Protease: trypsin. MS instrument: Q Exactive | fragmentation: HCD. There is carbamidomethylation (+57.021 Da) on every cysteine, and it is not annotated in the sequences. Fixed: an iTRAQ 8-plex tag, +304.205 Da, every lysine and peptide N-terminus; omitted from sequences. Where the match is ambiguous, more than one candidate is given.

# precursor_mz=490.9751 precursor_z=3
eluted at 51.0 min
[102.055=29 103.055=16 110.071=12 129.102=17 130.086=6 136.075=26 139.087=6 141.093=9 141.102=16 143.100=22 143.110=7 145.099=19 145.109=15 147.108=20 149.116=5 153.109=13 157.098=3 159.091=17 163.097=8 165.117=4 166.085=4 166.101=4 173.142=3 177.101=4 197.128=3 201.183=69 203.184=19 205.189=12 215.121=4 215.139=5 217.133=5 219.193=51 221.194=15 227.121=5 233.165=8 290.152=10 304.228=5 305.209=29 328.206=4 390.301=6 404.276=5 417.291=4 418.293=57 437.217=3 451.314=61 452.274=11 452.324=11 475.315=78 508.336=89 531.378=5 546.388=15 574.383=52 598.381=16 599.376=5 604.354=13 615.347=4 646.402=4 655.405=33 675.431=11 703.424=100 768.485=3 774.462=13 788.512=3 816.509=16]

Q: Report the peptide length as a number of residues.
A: The peptide is 8 residues long.

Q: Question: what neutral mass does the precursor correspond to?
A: Subtract 1.00728 from the m/z and multiply the result by 3: 1469.903 Da.

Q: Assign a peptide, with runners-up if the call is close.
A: LGVEIFGK (0.99)

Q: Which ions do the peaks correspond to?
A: 703.424: b4, 508.336: y2, 475.315: b2, 451.314: y1, 418.293: b1, 574.383: b3, 655.405: y3, 305.209: intact tag, 102.055: imm. E, 129.102: int GV-CO, 816.509: b5, 546.388: a3, 675.431: a4, 390.301: a1, 328.206: y3^2, 768.485: y4, 157.098: int GV, 788.512: a5

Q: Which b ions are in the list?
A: b1, b2, b3, b4 and b5.

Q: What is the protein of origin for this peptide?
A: T-complex protein 1 subunit zeta (PCOR1329_LOCUS58610, A0ABN9VJF4, Prorocentrum cordatum), residues 384 to 391.

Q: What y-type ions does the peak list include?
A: y1, y2, y3 and y4.

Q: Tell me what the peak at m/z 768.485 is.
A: Peak m/z 768.485 -> y4: the last 4 residues (IFGK), charge 1+.